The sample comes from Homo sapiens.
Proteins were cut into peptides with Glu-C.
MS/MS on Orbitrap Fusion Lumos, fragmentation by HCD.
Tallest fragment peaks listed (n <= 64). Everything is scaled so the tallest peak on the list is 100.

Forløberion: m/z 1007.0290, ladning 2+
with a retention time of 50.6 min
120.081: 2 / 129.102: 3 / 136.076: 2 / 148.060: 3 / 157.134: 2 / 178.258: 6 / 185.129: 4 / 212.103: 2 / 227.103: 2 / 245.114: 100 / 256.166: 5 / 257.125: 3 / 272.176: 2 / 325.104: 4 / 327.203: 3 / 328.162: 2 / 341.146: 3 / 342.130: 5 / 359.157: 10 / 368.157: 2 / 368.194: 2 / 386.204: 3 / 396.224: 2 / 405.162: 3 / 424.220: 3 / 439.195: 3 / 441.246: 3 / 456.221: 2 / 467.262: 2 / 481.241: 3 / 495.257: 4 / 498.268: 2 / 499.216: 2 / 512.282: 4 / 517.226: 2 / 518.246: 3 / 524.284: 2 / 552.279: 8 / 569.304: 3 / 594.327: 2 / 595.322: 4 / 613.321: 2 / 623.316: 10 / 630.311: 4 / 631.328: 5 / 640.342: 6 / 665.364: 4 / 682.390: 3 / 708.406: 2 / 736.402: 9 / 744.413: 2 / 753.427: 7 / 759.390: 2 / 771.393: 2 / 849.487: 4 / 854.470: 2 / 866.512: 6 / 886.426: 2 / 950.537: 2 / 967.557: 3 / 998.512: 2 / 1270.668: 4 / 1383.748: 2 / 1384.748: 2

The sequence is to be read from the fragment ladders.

With m/z 1007.0290 and charge 2+, the precursor has a neutral mass of 2012.043 Da.

y ladder, starting at 19.018 for water plus a proton, read from the C-terminus:
y1 148.060: +129.042 = E
y2 245.114: +97.054 = P
y3 359.157: +114.043 = N
y5 517.226: +158.069 = a gap that could be A + S, or G + T
y6 630.311: +113.085 = L/I
Taking the last y ion from MH+ leaves 1382.74 = residues left unassigned

b ions, from the N-terminus, starting at a proton (1.007):
b2 185.129: +184.122 = a gap that could be A + L/I
b3 256.166: +71.037 = A
b4 327.203: +71.037 = A
b5 441.246: +114.043 = N
b6 512.282: +71.036 = A
b7 569.304: +57.022 = G
b8 640.342: +71.038 = A
b9 753.427: +113.085 = L/I
b10 866.512: +113.085 = L/I
b11 967.557: +101.045 = T
b? 1270.668: +303.111 = residues left unassigned
b? 1383.748: +113.080 = L/I

Together the steps give [184.122 Da]AANAGALLT[303.111 Da]LL[158.069 Da]NPE, with each open stretch written as its mass. I and L are not distinguished.

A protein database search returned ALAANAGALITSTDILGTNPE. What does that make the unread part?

- AL: calculated 184.121, observed 184.122
- STD: calculated 303.107, observed 303.111
- GT: calculated 158.069, observed 158.069
The peptide's calculated mass is 2012.043 Da.

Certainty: 0.99
Marked peaks: 148.060 [y1]; 245.114 [y2]; 359.157 [y3]; 517.226 [y5]; 630.311 [y6]; 185.129 [b2]; 256.166 [b3]; 327.203 [b4]; 441.246 [b5]; 512.282 [b6]; 569.304 [b7]; 640.342 [b8]; 753.427 [b9]; 866.512 [b10]; 967.557 [b11]; 1270.668 [b14]; 1383.748 [b15]; 227.103 [y2-H2O]; 341.146 [y3-H2O]; 342.130 [y3-NH3]; 499.216 [y5-H2O]; 424.220 [b5-NH3]; 495.257 [b6-NH3]; 552.279 [b7-NH3]; 623.316 [b8-NH3]; 736.402 [b9-NH3]; 849.487 [b10-NH3]; 950.537 [b11-NH3]; 157.134 [a2]; 998.512 [parent-NH3(2+)]; 212.103 [int(NP)]; 257.125 [int(AAN)]; 328.162 [int(AANA)]; 386.204 [int(LGTN)]; 405.162 [int(TSTD)]; 1384.748 [b15 13C]